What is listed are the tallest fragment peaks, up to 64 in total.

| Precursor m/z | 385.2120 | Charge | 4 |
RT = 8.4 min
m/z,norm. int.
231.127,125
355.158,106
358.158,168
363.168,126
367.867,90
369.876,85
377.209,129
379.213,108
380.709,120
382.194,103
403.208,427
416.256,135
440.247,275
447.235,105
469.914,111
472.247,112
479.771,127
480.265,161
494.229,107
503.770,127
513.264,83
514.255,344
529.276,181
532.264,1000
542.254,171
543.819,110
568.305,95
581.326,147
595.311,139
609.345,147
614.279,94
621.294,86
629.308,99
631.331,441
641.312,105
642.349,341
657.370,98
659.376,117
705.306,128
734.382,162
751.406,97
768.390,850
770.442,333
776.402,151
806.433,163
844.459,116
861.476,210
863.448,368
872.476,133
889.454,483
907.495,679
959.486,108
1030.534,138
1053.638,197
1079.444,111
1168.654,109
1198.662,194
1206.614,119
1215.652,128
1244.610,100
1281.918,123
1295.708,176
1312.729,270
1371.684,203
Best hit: LREKDKHVEEVR
Estimated confidence: fairly confident, 90%
PTMs: none
Molecular formula: C65H112N22O21
Calculated mass: 1536.8372 Da
Fragment matches:
532.264,y_4
631.331,y_5
768.390,y_6
642.349,b_5
770.442,b_6
907.495,b_7
568.305,b_9(2+)
514.255,y_4-H2O
377.209,b_6-NH3(2+)
380.709,precursor-H2O(4+)
358.158,int(VEE)

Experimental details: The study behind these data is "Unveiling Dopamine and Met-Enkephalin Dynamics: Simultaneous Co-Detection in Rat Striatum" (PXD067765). Species sampled: Rattus norvegicus. Sample conditions: material: striatal slice releasate; extract: C18 microbead capture. The peptides went into the measurement without being digested by a protease. The instrument in this experiment was timsTOF Pro 2.